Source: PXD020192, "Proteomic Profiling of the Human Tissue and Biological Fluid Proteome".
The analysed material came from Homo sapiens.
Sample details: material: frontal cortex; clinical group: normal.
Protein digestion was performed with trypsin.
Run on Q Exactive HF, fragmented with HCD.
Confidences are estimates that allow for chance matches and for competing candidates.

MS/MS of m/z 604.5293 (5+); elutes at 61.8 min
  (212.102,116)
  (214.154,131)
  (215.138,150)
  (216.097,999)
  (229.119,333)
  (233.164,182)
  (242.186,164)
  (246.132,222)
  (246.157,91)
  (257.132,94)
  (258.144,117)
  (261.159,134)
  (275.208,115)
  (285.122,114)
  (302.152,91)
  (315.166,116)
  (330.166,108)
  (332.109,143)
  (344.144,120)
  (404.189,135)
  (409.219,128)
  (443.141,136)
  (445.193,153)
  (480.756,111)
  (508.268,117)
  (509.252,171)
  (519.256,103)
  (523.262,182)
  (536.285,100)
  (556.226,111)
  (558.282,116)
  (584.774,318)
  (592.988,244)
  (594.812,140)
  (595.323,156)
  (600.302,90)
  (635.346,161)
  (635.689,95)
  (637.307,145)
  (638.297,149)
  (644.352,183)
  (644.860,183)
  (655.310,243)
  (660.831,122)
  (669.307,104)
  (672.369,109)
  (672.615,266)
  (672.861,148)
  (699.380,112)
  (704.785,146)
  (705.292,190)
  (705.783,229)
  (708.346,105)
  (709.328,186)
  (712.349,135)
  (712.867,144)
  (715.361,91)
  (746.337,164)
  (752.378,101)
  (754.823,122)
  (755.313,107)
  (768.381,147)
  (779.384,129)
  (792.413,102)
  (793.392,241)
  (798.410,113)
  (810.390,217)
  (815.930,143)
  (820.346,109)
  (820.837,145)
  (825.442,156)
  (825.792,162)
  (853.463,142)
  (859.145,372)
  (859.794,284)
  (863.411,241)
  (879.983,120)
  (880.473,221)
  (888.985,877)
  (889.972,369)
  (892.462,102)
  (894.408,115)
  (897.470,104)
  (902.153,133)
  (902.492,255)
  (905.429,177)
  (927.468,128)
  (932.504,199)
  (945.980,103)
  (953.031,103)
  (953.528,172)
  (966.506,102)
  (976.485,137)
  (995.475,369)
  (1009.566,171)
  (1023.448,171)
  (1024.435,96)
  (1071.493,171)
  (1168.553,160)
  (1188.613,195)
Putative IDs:
1. SQVETDDLILKPGVVHVIDVDRGEEKK	fairly high
Mods: none
Share of listed intensity explained: 32%
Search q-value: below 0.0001
Organism: Homo sapiens
Peaks accounted for: b2 216.10 | y4-H2O²⁺ 258.14 | y2 275.21 | b3 315.17 | internal VET 330.17 | internal TDD 332.11 | internal DDL 344.14 | internal VETD 445.19 | y8²⁺ 480.76 | y16³⁺ 592.99 | y10²⁺ 594.81 | y11-H2O²⁺ 635.35 | y17³⁺ 635.69 | y11²⁺ 644.35 | y12²⁺ 712.87 | y23³⁺ 859.15 | y16-H2O²⁺ 879.98 | y16-NH3²⁺ 880.47 | y16²⁺ 888.99 | y24³⁺ 902.15 | y24³⁺ 13C 902.49 | y17²⁺ 953.03 | y17²⁺ 13C 953.53 | y18²⁺ 1009.57 | y10 1188.61
Likely also present: QLFHPEQLITGKEDAANNYAR/4 at m/z 604.56, with y2 246.16 | y3 409.22 | y4 523.26 | y5 637.31 | y6 708.35 | y8 894.41 | y9 1023.45